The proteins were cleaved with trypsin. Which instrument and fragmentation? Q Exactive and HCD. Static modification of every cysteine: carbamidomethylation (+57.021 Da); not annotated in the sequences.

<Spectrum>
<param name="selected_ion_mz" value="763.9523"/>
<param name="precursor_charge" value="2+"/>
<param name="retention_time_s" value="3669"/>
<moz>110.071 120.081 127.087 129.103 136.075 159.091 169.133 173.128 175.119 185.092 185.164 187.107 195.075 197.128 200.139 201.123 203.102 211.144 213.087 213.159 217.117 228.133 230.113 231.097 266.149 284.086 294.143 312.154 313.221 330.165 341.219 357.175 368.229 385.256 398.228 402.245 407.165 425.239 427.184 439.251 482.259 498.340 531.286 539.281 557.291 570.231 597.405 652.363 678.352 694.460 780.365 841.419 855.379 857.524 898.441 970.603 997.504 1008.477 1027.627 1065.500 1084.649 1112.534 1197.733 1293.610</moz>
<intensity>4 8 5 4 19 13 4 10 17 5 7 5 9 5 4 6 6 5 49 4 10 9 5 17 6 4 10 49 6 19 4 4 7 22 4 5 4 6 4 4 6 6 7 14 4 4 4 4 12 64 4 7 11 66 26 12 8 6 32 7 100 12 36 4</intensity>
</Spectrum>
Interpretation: ETVLGGIYPVLPLR
Estimated probability: 99%
Molecular formula: C72H119N17O19
Precursor mass error: +2.1 ppm
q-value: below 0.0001
Measured neutral mass: 1525.890 Da
Residues the ladder does not order: E1-T2, P12-L13
Peak assignments:
- immonium Y, 136.075
- internal PV-CO, 169.133
- internal TV-CO, 173.128
- y1, 175.119
- internal VL-CO, 185.164
- internal PV, 197.128
- internal TV, 201.123
- a2, 203.102
- internal LP, 211.144
- b2-H2O, 213.087
- internal VL, 213.159
- internal LGG, 228.133
- b2, 231.097
- b3-H2O, 312.154
- b3, 330.165
- internal LGGI, 341.219
- y3-NH3, 368.229
- y3, 385.256
- b4-H2O, 425.239
- b5-H2O, 482.259
- y4, 498.340
- b6-H2O, 539.281
- b6, 557.291
- y5, 597.405
- b7-H2O, 652.363
- y6, 694.460
- y7, 857.524
- y8, 970.603
- y9, 1027.627
- y10, 1084.649
- y11, 1197.733